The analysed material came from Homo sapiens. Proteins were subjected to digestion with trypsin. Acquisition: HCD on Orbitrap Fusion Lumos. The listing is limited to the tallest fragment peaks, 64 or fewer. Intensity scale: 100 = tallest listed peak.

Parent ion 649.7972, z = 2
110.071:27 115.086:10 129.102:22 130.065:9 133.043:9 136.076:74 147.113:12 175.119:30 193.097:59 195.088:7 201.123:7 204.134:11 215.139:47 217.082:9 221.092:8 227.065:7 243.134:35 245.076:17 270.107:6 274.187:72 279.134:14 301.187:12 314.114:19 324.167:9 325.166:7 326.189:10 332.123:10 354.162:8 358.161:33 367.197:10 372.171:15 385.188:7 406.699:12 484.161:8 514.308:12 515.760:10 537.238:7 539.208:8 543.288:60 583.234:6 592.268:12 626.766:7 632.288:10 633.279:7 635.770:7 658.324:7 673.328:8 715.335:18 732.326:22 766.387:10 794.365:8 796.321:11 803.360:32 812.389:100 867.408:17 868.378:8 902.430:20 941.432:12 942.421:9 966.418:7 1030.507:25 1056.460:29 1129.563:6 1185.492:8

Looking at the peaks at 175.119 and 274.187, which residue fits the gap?
That is a gap of 99.068, so it matches valine (V) (residue mass 99.068).

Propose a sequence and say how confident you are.
  IEDEPGDGPDVR (0.99)

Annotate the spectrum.
* 175.119 = y1
* 215.139 = a2
* 217.082 = internal-ED-CO
* 227.065 = internal-ED-H2O
* 243.134 = b2
* 245.076 = internal-ED
* 270.107 = internal-PGD
* 274.187 = y2
* 358.161 = b3
* 406.699 = y8 2+
* 539.208 = internal-PGDGPD
* 543.288 = y5
* 715.335 = y7
* 812.389 = y8
* 941.432 = y9
* 1056.460 = y10
* 1185.492 = y11

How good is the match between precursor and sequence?
Calculated m/z: 649.7966; error: +0.9 ppm.

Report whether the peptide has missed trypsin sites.
None present.